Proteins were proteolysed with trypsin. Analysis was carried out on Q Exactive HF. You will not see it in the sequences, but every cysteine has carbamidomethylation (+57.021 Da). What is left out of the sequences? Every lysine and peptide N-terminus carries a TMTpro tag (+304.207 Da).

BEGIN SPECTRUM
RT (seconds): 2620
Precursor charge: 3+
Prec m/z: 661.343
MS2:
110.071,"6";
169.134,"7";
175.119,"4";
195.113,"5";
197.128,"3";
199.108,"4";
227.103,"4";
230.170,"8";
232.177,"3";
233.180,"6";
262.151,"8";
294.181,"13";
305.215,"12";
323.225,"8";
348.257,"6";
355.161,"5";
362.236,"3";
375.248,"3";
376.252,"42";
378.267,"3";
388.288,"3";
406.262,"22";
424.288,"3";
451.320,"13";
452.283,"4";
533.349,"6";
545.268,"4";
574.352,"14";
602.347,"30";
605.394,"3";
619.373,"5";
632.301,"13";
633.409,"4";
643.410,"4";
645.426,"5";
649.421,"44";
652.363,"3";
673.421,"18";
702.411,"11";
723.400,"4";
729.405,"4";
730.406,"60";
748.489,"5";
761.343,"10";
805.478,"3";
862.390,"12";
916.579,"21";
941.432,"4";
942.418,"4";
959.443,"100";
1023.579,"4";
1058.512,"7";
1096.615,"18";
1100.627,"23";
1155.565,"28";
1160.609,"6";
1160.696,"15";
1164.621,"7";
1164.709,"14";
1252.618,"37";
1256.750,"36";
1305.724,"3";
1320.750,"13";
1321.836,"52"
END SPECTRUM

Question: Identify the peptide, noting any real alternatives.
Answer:
#1 APEQPPVPTESGPESR, very high, 99%

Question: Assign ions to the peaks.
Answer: int. PV-28 = 169.134; y1 = 175.119; int. PP = 195.113; int. PV = 197.128; int. PT = 199.108; int. PE = 227.103; y2 = 262.151; int. PPV = 294.181; intact tag = 305.215; a1 = 348.257; int. PEQ = 355.161; b1 = 376.252; y5 = 545.268; a3 = 574.352; b3 = 602.347; y6 = 632.301; a4 = 702.411; b4 = 730.406; y7 = 761.343; y8 = 862.390; y9-18 = 941.432; y9-17 = 942.418; y9 = 959.443; b7 = 1023.579; y10 = 1058.512; y11 = 1155.565; y12 = 1252.618

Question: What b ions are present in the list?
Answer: b1, b3, b4 and b7.

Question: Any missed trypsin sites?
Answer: No, none.

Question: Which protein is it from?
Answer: Semaphorin-6B (Sema6b, O70141), residues 759 to 774.

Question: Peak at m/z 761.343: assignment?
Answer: Ion y7 is the peak at m/z 761.343: the last 7 residues (ESGPESR), charge 1+.